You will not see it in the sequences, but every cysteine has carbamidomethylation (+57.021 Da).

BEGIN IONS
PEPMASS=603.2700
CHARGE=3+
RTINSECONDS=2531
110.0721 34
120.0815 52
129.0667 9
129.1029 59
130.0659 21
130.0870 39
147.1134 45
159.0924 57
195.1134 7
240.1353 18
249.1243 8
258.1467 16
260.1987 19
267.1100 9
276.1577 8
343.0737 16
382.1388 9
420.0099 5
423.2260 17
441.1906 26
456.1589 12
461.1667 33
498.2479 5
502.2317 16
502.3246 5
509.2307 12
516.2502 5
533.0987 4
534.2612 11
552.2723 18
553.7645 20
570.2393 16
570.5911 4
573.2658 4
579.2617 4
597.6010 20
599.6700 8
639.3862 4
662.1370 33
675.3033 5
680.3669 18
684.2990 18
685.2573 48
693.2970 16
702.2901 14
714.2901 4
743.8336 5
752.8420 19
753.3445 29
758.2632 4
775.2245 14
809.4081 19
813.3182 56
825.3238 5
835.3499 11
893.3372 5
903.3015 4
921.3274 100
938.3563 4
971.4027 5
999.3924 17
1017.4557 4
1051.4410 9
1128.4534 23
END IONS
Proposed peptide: [+42.0106]-GGFHEDQWEKEFEK (prob. 0.99)
Elemental formula: C82H110N20O27
Precursor error: +1.8 ppm
Bond coverage: 11 of 13
Source protein: Tetratricopeptide repeat protein 4 (TTC4, O95801)
Protein positions: 28-41
Residues the ladder does not order: G1-F3
Explained peaks: 110.0721 -> imm. H, 120.0815 -> imm. F, 129.0667 -> a2, 129.1029 -> y1-H2O, 130.0659 -> y2-NH3++, 130.0870 -> y1-NH3, 147.1134 -> y1, 159.0924 -> imm. W, 258.1467 -> y2-H2O, 267.1100 -> internal HE, 276.1577 -> y2, 382.1388 -> internal HED, 423.2260 -> y3, 441.1906 -> b4, 498.2479 -> y7++, 502.2317 -> y11+++, 534.2612 -> y4-H2O, 552.2723 -> y4, 553.7645 -> y8-NH3++, 570.2393 -> b5, 573.2658 -> internal WEKE, 597.6010 -> prec-NH3+++, 675.3033 -> y10-H2O++, 680.3669 -> y5, 684.2990 -> b11-H2O++, 685.2573 -> b6, 693.2970 -> b11++, 743.8336 -> y11-H2O++, 752.8420 -> y11++, 753.3445 -> y11++ M+1, 809.4081 -> y6, 813.3182 -> b7, 971.4027 -> a8, 999.3924 -> b8, 1128.4534 -> b9

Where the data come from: Species: Homo sapiens. Proteins were cut into peptides with trypsin. Fragmentation method: HCD.